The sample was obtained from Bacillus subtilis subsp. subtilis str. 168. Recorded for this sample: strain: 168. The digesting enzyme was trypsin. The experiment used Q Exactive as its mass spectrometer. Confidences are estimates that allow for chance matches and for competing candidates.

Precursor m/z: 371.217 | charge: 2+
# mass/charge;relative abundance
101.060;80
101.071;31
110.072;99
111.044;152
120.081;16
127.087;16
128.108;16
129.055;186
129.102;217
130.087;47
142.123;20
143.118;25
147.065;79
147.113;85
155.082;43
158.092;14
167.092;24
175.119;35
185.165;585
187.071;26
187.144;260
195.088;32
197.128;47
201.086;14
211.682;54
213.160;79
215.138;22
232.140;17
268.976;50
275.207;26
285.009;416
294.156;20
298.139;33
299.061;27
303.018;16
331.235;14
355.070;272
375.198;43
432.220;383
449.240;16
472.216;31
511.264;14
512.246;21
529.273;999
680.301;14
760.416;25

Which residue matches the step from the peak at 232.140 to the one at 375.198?
The residue matching the gap of 143.058 is glutamate (E) with methylation, residue mass 143.058.

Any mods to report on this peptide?
Yes. The peptide carries the following: methylation on E5.

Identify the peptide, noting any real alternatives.
LVPGE(+14.02)GR - 90%

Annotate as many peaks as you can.
| m/z | ion |
|---|---|
| 529.27 | y(5) |
| 185.17 | a(2) |
| 432.22 | y(4) |
| 213.16 | b(2) |
| 197.13 | internal-VP |
| 375.20 | y(3) |
| 155.08 | internal-PG |
| 175.12 | y(1) |
| 298.14 | internal-PGE(+14.02) |
| 512.25 | y(5)-NH3 |
| 232.14 | y(2) |
| 127.09 | internal-PG-CO |
| 201.09 | internal-GE(+14.02) |
| 158.09 | y(1)-NH3 |
| 511.26 | y(5)-H2O |